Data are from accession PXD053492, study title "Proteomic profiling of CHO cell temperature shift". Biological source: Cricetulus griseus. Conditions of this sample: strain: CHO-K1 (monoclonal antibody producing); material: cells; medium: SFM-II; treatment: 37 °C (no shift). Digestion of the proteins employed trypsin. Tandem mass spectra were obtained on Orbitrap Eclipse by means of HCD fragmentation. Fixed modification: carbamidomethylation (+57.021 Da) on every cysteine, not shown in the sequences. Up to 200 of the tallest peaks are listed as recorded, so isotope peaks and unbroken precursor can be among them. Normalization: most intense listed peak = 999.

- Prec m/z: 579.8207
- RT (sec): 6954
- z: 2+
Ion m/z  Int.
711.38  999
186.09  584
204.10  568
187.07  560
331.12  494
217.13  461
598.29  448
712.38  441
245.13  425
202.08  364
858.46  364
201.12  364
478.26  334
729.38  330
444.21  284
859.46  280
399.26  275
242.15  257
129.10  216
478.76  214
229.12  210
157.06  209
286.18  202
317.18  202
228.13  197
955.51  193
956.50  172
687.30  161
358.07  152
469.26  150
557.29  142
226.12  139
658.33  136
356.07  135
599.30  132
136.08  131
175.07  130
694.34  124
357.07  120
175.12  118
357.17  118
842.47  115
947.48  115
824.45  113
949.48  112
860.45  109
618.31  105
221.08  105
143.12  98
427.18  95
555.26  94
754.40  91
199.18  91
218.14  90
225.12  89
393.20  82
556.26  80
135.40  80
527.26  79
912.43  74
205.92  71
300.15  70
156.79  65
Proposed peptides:
#1 SNEILTAIIQG: 99%
Formula: C50H87N13O18; Theoretical neutral mass: 1157.6292 Da; Mass error: -2.0 ppm; Intensity explained: 32%; Backbone bonds with an ion: 7 of 10; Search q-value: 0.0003
Fragment ions: y2-18 186.09, y2-17 187.07, b2 202.08, y2 204.10, internal LTA 286.18, y3-17 300.15, y3 317.18, b3 331.12, internal NEI 357.17, internal ILTA 399.26, b4-17 427.18, b4 444.21, b5 557.29, b7 729.38, b8-18 824.45